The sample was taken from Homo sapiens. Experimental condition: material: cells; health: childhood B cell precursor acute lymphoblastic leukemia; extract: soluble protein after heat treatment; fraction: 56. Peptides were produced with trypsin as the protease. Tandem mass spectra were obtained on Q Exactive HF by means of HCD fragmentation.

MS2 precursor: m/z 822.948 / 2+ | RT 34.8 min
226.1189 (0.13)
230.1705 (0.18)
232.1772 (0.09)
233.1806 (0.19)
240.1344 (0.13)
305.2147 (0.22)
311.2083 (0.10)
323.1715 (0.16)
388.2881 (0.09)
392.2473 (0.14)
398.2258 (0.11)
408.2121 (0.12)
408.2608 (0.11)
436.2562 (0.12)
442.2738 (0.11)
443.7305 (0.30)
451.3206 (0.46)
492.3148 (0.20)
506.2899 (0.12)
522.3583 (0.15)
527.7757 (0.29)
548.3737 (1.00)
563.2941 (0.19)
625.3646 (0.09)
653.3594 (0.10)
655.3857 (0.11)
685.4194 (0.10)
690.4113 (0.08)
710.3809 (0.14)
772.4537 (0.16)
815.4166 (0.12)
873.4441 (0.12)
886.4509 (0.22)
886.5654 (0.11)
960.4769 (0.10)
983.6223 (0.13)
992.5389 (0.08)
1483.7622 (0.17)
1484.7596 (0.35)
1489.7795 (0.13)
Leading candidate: [+304.2071]-SNFGYSYAK[+304.2071]
Estimated confidence: near certain
Theoretical neutral mass: 1643.8805 Da | Intensity explained: 28% | Backbone bonds with an ion: 8 of 8 | Organism: Homo sapiens | Neutral mass: 1643.881 Da
Fragment annotation:
y1: 451.3206
tag ion: 305.2147
y4: 772.4537
y2: 522.3583
b1: 392.2473
b4: 710.3809
b2: 506.2899
b5: 873.4441
b3: 653.3594
b6: 960.4769
y3: 685.4194
a3: 625.3646
y6: 992.5389